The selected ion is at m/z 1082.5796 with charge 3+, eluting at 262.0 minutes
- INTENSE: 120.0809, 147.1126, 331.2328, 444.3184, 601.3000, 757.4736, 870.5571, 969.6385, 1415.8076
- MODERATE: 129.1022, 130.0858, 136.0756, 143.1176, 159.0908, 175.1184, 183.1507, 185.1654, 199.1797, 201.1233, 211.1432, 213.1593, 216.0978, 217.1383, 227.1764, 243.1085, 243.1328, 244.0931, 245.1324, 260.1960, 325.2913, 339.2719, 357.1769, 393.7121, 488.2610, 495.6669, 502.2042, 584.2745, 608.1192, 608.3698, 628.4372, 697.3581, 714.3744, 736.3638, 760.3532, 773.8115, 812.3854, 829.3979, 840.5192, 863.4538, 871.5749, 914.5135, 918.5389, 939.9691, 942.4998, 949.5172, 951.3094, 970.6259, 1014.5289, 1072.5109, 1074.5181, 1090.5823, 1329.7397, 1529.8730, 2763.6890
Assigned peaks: [(147.1126, "y1+"), (260.1960, "y2+"), (331.2328, "y3+"), (444.3184, "y4+"), (628.4372, "y6+"), (757.4736, "y7+"), (870.5571, "y8+"), (969.6385, "y9+"), (1415.8076, "y13+"), (245.1324, "b2+"), (601.3000, "b5+"), (714.3744, "b6+"), (829.3979, "b7+"), (942.4998, "b8+"), (129.1022, "y1-H2O+"), (130.0858, "y1-NH3+"), (584.2745, "b5-NH3+"), (697.3581, "b6-NH3+"), (812.3854, "b7-NH3+"), (217.1383, "a2+"), (185.1654, "internal LV-CO"), (199.1797, "internal II-CO"), (201.1233, "internal IS"), (213.1593, "internal LV"), (216.0978, "internal EN-CO"), (227.1764, "internal II"), (243.1085, "internal NQ"), (243.1328, "internal LE"), (244.0931, "internal EN"), (357.1769, "internal LEN"), (120.0809, "imm F")]
Best candidate: MLENIIDLFNQAAGDAISDMLVIEAILALK isolated at M+1
Certainty: low, 55%
Not ruled out: MLENIIDLFN(deam)QAAGDAISDMLVIEAILALK (very low, 20%); MLENIIDLFNQ(deam)AAGDAISDMLVIEAILALK (very low, 15%)
Observed mass: 3244.717 Da (M+1 peak)

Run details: Sample organism: Homo sapiens. Sample conditions: material: cell line; strain: KURAMOCHI. Proteins were cut into peptides with trypsin. Fragmentation | HCD.